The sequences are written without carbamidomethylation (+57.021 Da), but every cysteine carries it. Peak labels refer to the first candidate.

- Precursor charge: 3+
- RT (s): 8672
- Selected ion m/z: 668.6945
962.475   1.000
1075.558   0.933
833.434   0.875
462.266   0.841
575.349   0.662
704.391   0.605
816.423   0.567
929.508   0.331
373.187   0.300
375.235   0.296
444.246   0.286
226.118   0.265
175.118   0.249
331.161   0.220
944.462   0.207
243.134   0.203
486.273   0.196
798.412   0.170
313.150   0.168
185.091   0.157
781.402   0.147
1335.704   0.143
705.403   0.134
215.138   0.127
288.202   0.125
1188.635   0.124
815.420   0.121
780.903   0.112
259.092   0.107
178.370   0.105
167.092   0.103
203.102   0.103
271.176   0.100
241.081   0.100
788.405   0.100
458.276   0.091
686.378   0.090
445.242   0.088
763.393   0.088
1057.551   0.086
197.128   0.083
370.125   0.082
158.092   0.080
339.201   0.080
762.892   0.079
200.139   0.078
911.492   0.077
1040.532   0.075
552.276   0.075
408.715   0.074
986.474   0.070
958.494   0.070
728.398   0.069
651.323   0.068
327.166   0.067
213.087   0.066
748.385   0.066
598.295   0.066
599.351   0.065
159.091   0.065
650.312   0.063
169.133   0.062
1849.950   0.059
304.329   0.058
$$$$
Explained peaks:
  175.118 y1
  288.202 y2
  375.235 y3
  462.266 y4
  575.349 y5
  704.391 y6
  833.434 y7
  962.475 y8
  1075.558 y9
  1188.635 y10
  1335.704 y11
  203.102 b2
  331.161 b3
  444.246 b4
  816.423 b7
  929.508 b8
  158.092 y1-NH3
  271.176 y2-NH3
  445.242 y4-NH3
  686.378 y6-H2O
  815.420 y7-H2O
  944.462 y8-H2O
  1057.551 y9-H2O
  185.091 b2-H2O
  313.150 b3-H2O
  798.412 b7-H2O
  911.492 b8-H2O
  215.138 internal-LE-CO
  226.118 internal-PQ
  241.081 internal-EE-H2O
  243.134 internal-LE
  259.092 internal-EE
  339.201 internal-QLP
  373.187 internal-PQF
  486.273 internal-LPQF
  599.351 internal-PQFIL
  728.398 internal-PQFILE
Candidates:
1. TTQLPQFILEEEISSLR, almost certain, 99%
Precursor mass error: +2.1 ppm; Share of listed intensity explained: 82%; Bonds covered: 14 of 16; Measured neutral mass: 2003.062 Da; Residues the ladder does not order: P5-Q6

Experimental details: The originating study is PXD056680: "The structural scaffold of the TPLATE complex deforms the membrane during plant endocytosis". The material is from Arabidopsis thaliana. Protein digestion was performed with trypsin.